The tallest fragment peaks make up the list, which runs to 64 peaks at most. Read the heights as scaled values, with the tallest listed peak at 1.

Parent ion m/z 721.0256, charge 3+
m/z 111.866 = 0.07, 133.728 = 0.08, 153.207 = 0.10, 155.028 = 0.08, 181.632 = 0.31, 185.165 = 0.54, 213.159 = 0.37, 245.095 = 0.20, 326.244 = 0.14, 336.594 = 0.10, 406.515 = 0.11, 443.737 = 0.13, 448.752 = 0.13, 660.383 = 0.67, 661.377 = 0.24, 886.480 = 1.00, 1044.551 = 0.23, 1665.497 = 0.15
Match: IVLESPM[+15.9949]PSM[+15.9949]GTPEPLFQR, probability 90%
Modified residues: oxidation on M7 and oxidation on M10
Molecular formula: C95H153N23O30S2
Precursor error: -2.1 ppm
Matched intensity: 71%
Stretches of unproven order: I1-V2, E4-M10, G11-T12, P13-E14, P15-R19
Ions assigned: 660.383 -> y5; 886.480 -> y7 +PE; 443.737 -> y7²⁺; 1044.551 -> y9 +GT; 213.159 -> b2 +IV; 326.244 -> b3 +L; 185.165 -> a2; 245.095 -> internal PM[+15.9949]

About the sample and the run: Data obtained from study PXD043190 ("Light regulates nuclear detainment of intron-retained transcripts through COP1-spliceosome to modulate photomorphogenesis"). The sample was sourced from Arabidopsis thaliana. Recorded for this sample: genotype: DCS1 overexpression (YFP tag); treatment: immunoprecipitation bait DCS1 (YFP tag). The peptides result from digestion with trypsin. Instrument: Orbitrap Fusion; fragmentation: HCD.